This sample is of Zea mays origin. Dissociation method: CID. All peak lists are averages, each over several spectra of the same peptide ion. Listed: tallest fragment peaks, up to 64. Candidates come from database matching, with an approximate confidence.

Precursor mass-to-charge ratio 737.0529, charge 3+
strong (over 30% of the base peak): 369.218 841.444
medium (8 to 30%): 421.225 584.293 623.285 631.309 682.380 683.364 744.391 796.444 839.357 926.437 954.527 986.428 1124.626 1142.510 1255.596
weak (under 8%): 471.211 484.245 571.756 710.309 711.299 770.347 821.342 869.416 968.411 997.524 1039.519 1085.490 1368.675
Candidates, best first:
1) ESPGGPWQFVGLLPLFDPPR, probability 0.99
Mods: none | Theoretical neutral mass: 2208.1368 Da | Backbone bonds with an ion: 11 of 19 | Residues the ladder does not order: E1-W7, P18-R20
Fragment ions: 369.218 -> y3, 484.245 -> y4, 631.309 -> y5, 744.391 -> y6, 841.444 -> y7, 421.225 -> y7 2+, 954.527 -> y8, 1124.626 -> y10, 711.299 -> b7, 839.357 -> b8, 986.428 -> b9, 1085.490 -> b10, 1142.510 -> b11, 1255.596 -> b12, 1368.675 -> b13, 821.342 -> b8-H2O, 968.411 -> b9-H2O, 623.285 -> PGGPWQ internal